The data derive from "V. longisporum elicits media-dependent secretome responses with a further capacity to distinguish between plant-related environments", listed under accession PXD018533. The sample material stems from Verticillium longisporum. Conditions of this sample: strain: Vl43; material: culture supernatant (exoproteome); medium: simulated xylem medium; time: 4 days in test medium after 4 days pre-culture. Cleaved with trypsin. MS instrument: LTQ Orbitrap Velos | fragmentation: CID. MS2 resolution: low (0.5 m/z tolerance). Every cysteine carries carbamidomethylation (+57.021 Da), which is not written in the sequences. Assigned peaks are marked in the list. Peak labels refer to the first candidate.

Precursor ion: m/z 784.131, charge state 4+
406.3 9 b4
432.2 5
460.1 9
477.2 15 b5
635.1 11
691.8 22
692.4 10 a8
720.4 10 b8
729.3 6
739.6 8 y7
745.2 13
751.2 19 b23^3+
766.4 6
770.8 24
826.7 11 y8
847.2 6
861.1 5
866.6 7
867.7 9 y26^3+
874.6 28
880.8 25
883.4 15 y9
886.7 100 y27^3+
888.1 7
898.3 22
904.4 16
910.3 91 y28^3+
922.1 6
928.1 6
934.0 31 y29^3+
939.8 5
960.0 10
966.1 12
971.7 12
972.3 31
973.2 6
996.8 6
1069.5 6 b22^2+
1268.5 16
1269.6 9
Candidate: GYNAAGGEWVDSIGHGTHVAGTIGSTTYGVAK, strong
Theoretical neutral mass: 3132.4901 Da; Share of listed intensity explained: 50%; Residues the ladder does not order: G1-N3, G7-E8, W9-T22, T26-K32